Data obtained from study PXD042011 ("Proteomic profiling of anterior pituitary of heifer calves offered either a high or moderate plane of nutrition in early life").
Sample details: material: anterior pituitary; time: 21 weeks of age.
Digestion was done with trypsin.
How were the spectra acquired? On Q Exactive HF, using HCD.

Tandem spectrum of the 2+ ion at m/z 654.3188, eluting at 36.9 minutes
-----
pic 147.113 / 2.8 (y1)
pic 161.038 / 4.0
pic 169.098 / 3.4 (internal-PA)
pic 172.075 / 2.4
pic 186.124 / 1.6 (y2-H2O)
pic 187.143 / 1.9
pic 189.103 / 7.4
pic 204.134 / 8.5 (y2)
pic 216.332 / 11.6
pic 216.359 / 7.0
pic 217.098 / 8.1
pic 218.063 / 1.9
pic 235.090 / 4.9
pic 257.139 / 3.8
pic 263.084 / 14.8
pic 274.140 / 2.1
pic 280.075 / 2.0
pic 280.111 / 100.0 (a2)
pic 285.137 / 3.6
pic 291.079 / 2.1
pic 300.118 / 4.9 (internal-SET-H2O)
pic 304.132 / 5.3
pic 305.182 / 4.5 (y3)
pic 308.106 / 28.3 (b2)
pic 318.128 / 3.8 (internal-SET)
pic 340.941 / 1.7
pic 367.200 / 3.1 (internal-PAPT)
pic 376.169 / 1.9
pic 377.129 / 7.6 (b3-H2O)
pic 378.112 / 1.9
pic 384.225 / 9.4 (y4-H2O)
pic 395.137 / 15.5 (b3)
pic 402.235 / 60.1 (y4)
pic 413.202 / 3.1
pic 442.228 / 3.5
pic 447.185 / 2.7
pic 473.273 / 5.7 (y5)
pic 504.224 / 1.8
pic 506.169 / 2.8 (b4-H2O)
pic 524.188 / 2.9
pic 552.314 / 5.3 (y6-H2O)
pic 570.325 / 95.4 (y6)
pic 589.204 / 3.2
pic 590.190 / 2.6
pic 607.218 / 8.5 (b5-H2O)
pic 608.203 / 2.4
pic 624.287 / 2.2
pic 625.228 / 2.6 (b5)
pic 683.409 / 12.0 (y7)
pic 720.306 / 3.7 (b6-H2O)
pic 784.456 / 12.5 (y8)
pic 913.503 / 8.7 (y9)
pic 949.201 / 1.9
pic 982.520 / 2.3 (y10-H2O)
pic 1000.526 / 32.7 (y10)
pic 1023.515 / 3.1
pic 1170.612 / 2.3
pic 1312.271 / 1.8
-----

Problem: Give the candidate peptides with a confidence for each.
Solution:
#1 C(+57.02)FSETIPAPTGK (prob. 99%)

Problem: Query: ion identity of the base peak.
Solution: m/z 280.111 is assigned as a2, that is, the first 2 residues (CF), charge 1+, minus CO.